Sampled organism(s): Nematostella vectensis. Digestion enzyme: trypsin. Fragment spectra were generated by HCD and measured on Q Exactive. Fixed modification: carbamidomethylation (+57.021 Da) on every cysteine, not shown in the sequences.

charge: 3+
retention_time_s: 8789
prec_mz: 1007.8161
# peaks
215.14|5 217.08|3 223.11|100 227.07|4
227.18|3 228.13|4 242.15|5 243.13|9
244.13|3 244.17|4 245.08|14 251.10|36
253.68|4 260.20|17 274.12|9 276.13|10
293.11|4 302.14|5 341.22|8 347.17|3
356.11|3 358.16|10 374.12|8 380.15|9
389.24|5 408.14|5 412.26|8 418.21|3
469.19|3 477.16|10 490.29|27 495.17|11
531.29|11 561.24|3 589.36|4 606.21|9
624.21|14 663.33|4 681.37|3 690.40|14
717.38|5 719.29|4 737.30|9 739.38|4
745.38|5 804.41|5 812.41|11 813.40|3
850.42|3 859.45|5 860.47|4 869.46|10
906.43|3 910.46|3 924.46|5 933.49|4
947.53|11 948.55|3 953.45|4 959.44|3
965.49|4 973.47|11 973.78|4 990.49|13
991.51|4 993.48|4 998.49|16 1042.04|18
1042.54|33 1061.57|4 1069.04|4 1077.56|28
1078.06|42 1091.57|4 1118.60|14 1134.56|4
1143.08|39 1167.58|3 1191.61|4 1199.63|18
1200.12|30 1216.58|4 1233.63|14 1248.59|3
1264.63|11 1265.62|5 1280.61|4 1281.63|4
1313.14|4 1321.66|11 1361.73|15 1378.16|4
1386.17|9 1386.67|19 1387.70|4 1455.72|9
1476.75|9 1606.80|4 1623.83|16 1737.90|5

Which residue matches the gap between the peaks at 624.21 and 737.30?
Delta = 113.09; match: leucine or isoleucine (L/I) (residue mass 113.08).

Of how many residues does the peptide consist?
Length: 27 residues.

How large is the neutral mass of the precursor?
3020.426 Da, where the mass equals 3 times (m/z − 1.00728).

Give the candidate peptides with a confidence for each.
SYEDELMAAFQIFDKDGNGSITVTELK
Chance of being right: 99%

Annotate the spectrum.
a2 223.11
y20(2+) isotope 1078.06
y21(2+) 1143.08
b2 251.10
y19(2+) isotope 1042.54
y20(2+) 1077.56
y4 490.29
y25(2+) isotope 1386.67
y22(2+) 1199.63
y19(2+) 1042.04
y2 260.20
y15 1623.83
y13 1361.73
int(ED) 245.08
b5 624.21
y6 690.40
y12 1233.63
y11 1118.60
y15(2+) 812.41
y24(2+) 1321.66
b4 495.17
y9 947.53
int(FQ) 276.13
int(DEL) 358.16
b4-18 477.16
b3 380.15
b5-18 606.21
int(EL) 243.13
b6 737.30
y14 1476.75
y25(2+) 1386.17
int(MAA) 274.12
int(EDE) 374.12
int(QI) 242.15
y3 389.24
y17-17(2+) 924.46
int(IT) 215.14
int(YED) 408.14
y15-17 1606.80
b6-18 719.29
y20-17(2+) 1069.04
y5 589.36
int(YE) 293.11
y24-17(2+) 1313.14
y21-17(2+) 1134.56
int(ED-18) 227.07
y13(2+) 681.37
int(ED-28) 217.08
int(EDE-18) 356.11
int(DK) 244.13
int(AFQ) 347.17
int(AAFQ) 418.21

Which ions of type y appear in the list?
y2, y3, y4, y5, y6, y9, y11, y12, y13, y14, y15, y19, y20, y21, y22, y24 and y25.

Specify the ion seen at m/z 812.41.
The peak at m/z 812.41 is the ion y15(2+), which here means the last 15 residues (FDKDGNGSITVTELK), charge 2+.

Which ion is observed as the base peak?
The peak at m/z 223.11 comes from a2, that is, the first 2 residues (SY), charge 1+, minus CO.